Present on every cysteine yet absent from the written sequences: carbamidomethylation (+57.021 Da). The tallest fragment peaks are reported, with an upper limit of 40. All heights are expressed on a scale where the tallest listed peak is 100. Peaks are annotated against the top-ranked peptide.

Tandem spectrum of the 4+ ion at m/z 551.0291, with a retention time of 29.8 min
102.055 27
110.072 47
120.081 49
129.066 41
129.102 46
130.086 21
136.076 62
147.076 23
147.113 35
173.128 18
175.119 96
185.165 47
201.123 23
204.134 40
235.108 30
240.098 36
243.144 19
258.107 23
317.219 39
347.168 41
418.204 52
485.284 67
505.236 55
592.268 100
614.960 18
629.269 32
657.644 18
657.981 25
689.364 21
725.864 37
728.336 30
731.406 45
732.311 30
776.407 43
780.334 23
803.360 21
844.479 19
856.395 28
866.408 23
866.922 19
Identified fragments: {"y1": 175.119, "y13^2": 725.864, "y16^2": 866.408, "a2": 185.165, "internal EGA-18": 240.098, "internal EGA": 258.107, "immonium E": 102.055, "immonium H": 110.072, "immonium Y": 136.076}
First choice: IVEQGSHSELVSRPEGAYSR (confidence 60%)
Measured neutral mass: 2200.087 Da

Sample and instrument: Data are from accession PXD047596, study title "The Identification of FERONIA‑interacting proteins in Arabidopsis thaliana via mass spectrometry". The sample under study is from Arabidopsis thaliana. For digestion, trypsin was used. The spectra come from Q Exactive HF-X, and fragmentation was by HCD.